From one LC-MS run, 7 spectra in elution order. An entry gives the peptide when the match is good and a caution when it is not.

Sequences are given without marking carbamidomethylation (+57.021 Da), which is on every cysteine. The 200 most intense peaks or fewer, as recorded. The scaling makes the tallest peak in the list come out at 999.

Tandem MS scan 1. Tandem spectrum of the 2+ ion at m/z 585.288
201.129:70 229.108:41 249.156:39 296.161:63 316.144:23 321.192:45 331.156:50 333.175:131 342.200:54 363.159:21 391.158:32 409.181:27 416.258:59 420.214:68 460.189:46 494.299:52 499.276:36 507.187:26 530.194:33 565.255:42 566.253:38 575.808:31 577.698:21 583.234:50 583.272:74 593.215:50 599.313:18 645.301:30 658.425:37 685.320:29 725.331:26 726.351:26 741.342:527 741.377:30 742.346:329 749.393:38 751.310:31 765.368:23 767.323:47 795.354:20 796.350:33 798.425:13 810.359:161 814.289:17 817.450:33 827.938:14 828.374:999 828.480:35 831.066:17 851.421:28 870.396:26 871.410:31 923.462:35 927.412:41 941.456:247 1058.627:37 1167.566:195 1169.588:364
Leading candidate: DLISGTYSDAK
Est. probability: 99%
Molecular formula: C50H80N12O20
Fragment ions: 333.175 -> y3 +DAK | 583.272 -> y5 +YS | 741.342 -> y7 +GT | 828.374 -> y8 +S | 941.456 -> y9 +I | 342.200 -> b3 +DLI | 565.255 -> y5-H2O | 810.359 -> y8-H2O | 742.346 -> y7 M+1

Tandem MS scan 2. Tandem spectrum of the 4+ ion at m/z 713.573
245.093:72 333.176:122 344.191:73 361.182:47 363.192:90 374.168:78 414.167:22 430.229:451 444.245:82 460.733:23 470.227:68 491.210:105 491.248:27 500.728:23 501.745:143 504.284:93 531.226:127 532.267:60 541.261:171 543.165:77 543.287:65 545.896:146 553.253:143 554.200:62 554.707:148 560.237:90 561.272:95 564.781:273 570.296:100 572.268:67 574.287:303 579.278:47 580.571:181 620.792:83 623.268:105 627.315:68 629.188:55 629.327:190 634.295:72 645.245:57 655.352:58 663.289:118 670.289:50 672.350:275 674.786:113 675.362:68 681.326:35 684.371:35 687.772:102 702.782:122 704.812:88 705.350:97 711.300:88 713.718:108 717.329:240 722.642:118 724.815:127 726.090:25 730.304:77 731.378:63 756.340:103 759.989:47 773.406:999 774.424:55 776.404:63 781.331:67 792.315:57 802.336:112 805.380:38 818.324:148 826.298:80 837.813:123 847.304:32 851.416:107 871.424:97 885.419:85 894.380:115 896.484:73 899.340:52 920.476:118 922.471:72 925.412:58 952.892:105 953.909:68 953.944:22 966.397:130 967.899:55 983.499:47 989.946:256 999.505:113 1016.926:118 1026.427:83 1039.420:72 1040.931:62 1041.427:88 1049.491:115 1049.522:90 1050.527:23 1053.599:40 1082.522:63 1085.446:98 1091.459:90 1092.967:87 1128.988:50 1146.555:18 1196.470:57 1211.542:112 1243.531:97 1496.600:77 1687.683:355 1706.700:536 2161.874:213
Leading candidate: SYKDEPAAHWTCDGSPEFTLEPADK
Est. probability: 90%
Molecular formula: C125H179N31O44S
Fragment ions: 333.176 -> y3 +ADK | 430.229 -> y4 +P | 672.350 -> y6 +LE | 773.406 -> y7 +T | 920.476 -> y8 +F | 460.733 -> y8 2+ | 1049.522 -> y9 +E | 1146.555 -> y10 +P | 623.268 -> b5 | 781.331 -> b13 2+ | 966.397 -> b17 2+ | 1211.542 -> b21 2+ | 541.261 -> y5-H2O | 564.781 -> y10-H2O 2+ | 361.182 -> b3-H2O | 1687.683 -> b15-H2O | 2161.874 -> b19-H2O | 470.227 -> int KDEP | 491.248 -> int EFTL | 1050.527 -> y9 M+1

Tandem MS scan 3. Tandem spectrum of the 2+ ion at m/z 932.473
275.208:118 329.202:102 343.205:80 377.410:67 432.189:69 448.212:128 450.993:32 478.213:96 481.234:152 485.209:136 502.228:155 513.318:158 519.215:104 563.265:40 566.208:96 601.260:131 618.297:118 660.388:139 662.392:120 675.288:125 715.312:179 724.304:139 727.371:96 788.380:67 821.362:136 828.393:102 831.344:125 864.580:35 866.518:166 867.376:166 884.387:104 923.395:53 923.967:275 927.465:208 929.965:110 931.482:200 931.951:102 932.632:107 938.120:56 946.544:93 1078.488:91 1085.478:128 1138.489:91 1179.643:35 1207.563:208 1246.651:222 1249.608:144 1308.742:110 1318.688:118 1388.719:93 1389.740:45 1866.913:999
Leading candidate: FDNVAANSTNGLFVAAPR
Est. probability: 90%
Molecular formula: C82H126N24O26
Fragment ions: 343.205 -> y3 +APR | 513.318 -> y5 +VA | 660.388 -> y6 +F | 1246.651 -> y12 | 1388.719 -> y14 +AA | 618.297 -> b6 | 601.260 -> b6-NH3 | 715.312 -> b7-NH3 | 923.967 -> p-NH3 2+

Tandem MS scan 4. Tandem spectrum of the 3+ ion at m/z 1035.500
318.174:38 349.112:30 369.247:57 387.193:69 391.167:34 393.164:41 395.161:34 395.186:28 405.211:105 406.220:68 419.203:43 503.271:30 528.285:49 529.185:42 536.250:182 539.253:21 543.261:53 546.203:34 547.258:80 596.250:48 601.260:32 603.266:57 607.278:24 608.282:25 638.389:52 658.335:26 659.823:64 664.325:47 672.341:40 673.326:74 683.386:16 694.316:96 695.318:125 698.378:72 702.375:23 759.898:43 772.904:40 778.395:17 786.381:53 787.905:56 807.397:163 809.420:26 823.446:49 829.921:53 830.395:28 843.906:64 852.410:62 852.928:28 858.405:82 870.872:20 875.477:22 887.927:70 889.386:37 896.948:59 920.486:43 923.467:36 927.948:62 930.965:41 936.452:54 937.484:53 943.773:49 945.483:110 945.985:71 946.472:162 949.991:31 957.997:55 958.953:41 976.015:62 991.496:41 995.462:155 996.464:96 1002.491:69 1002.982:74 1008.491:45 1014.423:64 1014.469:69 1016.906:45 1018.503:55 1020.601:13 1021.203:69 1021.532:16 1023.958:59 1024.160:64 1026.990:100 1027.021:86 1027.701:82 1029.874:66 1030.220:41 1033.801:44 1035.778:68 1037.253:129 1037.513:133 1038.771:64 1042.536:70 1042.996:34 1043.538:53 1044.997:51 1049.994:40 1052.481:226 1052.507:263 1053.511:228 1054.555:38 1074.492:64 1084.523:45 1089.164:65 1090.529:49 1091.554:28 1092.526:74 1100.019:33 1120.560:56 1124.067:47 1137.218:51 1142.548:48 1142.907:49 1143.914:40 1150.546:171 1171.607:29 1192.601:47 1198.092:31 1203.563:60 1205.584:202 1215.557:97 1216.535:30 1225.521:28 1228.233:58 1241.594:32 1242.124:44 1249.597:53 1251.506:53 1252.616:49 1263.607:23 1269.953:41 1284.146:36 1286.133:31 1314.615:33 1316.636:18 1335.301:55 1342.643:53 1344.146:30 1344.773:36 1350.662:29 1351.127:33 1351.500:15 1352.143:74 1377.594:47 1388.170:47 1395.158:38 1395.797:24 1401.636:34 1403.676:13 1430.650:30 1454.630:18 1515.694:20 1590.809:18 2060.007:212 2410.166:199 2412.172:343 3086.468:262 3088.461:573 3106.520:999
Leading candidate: LKEQMASMTANIASLNSVYGGMLSAMSNKG
Est. probability: 90%
Molecular formula: C129H218N36O44S4
Fragment ions: 318.174 -> y3 +NKG | 405.211 -> y4 +S | 536.250 -> y5 +M | 607.278 -> y6 +A | 694.316 -> y7 +S | 807.397 -> y8 +L | 995.462 -> y10 +GM | 1052.481 -> y11 +G | 1215.557 -> y12 +Y | 608.282 -> y12 2+ | 1314.615 -> y13 +V | 1401.636 -> y14 +S | 1515.694 -> y15 +N | 858.405 -> y17 2+ +SL | 1042.996 -> y21 2+ | 1205.584 -> b11 | 659.823 -> b12 2+ +I | 852.410 -> b16 2+ | 945.483 -> b18 2+ +SV | 1027.021 -> b19 2+ +Y | 1249.597 -> b24 2+ | 1350.662 -> b26 2+ +AM | 387.193 -> y4-H2O | 1084.523 -> y22-H2O 2+ | 1150.546 -> y23-NH3 2+ | 1002.491 -> b9-H2O | 1074.492 -> b10-NH3 | 843.906 -> b16-NH3 2+ | 936.452 -> b18-H2O 2+ | 1018.503 -> b19-NH3 2+ | 945.985 -> b18 2+ M+1 | 996.464 -> y10 M+1

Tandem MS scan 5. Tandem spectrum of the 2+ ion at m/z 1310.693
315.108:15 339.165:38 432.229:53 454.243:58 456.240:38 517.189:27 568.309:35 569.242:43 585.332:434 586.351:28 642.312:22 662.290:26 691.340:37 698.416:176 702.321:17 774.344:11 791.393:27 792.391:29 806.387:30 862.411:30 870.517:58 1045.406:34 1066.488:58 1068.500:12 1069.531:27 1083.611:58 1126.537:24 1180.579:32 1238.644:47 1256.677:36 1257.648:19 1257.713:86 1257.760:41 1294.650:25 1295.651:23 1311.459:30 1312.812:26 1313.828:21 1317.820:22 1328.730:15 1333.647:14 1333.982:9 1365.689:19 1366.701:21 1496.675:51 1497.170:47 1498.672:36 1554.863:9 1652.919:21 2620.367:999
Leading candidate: SSLSVNMAYINLAPYQAVIPQNVK
Est. probability: 60%
Other possibilities: anything else [40%]
Fragment ions: 585.332 -> y5 | 698.416 -> y6 +I | 1256.677 -> y11 | 1554.863 -> y14 +NLA | 1180.579 -> b11 | 568.309 -> y5-NH3 | 456.240 -> b5-H2O | 702.321 -> b7-NH3 | 2620.367 -> p

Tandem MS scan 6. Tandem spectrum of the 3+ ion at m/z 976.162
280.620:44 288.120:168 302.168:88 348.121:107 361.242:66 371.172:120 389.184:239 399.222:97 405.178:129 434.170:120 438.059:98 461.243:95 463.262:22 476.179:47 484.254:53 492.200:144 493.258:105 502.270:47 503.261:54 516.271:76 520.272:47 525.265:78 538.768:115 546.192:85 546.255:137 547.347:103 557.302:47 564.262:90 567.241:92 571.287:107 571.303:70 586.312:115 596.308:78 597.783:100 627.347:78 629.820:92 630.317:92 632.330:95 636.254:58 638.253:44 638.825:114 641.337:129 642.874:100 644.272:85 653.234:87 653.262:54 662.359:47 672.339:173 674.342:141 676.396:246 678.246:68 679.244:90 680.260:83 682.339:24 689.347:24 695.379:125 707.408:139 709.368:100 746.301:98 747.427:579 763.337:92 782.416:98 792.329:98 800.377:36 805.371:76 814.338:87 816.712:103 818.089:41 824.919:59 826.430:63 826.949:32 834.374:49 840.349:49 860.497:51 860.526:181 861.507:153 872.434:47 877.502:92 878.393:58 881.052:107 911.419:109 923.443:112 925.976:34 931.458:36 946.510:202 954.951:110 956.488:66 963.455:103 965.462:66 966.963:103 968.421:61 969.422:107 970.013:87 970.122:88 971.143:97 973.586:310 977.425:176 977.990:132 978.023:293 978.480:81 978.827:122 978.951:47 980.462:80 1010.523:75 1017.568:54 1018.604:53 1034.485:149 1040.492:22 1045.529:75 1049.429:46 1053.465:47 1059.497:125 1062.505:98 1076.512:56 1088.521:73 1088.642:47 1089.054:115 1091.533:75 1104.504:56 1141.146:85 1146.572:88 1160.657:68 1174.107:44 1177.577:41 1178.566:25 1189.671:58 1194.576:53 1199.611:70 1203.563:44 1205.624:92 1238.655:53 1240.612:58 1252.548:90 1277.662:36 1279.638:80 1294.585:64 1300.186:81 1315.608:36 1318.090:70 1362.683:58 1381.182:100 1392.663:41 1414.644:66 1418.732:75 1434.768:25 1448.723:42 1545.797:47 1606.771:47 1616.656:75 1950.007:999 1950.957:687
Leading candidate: ETGYIGLNDITVSEMNTDIIATISDIK
Est. probability: 90%
Molecular formula: C126H208N30O47S
Fragment ions: 676.396 -> y6 | 747.427 -> y7 +A | 860.526 -> y8 +I | 973.586 -> y9 +I | 1088.642 -> y10 +D | 1189.671 -> y11 +T | 1434.768 -> y13 +MN | 782.416 -> y14 2+ +E | 925.976 -> y17 2+ +TVS | 1238.655 -> y23 2+ | 288.120 -> b3 +ETG | 564.262 -> b5 +YI | 963.455 -> b9 | 1177.577 -> b11 +IT | 709.368 -> y13-NH3 2+ | 1545.797 -> y14-H2O | 1088.521 -> y20-NH3 2+ | 546.255 -> b5-H2O | 1059.497 -> b10-NH3 | 1606.771 -> b15-NH3

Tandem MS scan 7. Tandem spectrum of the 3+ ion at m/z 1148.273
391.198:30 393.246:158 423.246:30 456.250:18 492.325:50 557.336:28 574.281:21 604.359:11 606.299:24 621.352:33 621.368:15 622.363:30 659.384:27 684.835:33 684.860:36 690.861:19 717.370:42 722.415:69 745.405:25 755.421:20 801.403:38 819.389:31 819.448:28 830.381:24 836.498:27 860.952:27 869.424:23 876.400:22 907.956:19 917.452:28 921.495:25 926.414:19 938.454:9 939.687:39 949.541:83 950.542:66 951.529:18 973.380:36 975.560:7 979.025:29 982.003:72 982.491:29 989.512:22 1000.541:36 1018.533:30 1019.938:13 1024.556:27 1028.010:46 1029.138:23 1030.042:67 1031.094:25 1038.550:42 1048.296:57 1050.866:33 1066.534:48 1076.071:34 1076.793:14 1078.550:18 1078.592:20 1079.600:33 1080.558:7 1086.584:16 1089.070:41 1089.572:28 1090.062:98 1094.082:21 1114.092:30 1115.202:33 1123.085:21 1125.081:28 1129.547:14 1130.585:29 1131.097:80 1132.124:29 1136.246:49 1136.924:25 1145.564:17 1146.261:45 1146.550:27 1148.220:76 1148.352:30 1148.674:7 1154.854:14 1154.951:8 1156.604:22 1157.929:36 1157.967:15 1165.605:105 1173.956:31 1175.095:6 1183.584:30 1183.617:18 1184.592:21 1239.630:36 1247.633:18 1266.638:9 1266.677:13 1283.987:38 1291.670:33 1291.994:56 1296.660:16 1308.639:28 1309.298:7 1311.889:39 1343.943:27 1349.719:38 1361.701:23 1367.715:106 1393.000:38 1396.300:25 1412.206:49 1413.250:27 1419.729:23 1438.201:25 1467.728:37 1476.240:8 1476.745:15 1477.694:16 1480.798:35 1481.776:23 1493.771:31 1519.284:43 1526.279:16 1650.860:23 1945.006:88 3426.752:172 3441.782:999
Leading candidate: EKSITVSSANEIVENFTLITTSENLTEVFVK
Est. probability: 90%
Molecular formula: C152H248N36O54
Fragment ions: 393.246 -> y3 +FVK | 492.325 -> y4 +V | 621.352 -> y5 +E | 722.415 -> y6 +T | 949.541 -> y8 +NL | 1078.592 -> y9 +E | 1165.605 -> y10 +S | 1266.677 -> y11 +T | 1367.715 -> y12 +T | 1480.798 -> y13 +I | 921.495 -> y16 2+ +FTL | 1349.719 -> y24 2+ | 745.405 -> b7 | 1146.550 -> b11 | 801.403 -> b15 2+ | 982.003 -> b18 2+ +FTL | 1038.550 -> b19 2+ +I | 1089.070 -> b20 2+ +T | 1247.633 -> b23 2+ +TSE | 1476.240 -> b27 2+ | 1129.547 -> b11-NH3 | 1945.006 -> b18-H2O | 1030.042 -> b19-NH3 2+ | 1080.558 -> b20-NH3 2+ | 1130.585 -> b21-H2O 2+ | 1131.097 -> b21-NH3 2+ | 1467.728 -> b27-NH3 2+ | 950.542 -> y8 M+1 | 1089.572 -> b20 2+ M+1 | 1476.745 -> b27 2+ M+1

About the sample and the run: The sample was obtained from Flavobacterium johnsoniae. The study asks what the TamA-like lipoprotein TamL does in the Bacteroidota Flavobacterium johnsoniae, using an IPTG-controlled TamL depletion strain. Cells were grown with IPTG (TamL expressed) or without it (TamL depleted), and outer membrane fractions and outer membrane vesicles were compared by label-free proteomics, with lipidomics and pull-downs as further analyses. Recorded for this sample: medium: CYE medium. Protease used: trypsin. Instrument | timsTOF Pro.